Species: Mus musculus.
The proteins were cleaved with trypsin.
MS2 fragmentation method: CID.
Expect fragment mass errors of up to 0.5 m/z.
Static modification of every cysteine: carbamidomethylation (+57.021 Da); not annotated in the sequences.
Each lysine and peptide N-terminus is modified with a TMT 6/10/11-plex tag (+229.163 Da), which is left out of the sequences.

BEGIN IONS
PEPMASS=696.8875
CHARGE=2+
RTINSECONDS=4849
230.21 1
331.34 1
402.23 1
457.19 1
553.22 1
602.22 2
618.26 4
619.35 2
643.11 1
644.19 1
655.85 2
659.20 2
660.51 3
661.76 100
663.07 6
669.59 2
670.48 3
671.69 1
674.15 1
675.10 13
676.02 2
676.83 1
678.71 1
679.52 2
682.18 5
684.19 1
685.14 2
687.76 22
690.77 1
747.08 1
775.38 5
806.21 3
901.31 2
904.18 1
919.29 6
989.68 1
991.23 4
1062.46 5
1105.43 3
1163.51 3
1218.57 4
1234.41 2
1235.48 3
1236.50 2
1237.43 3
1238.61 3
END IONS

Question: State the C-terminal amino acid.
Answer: It is arginine (R).

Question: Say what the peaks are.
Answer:
* 618.26 = b_4
* 619.35 = b_4 M+1
* 687.76 = parent-H2O(2+)
* 775.38 = y_6
* 806.21 = b_6
* 919.29 = b_7
* 1062.46 = y_9
* 1105.43 = b_8
* 1218.57 = b_9

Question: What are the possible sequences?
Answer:
  TASETSLWLR (99%)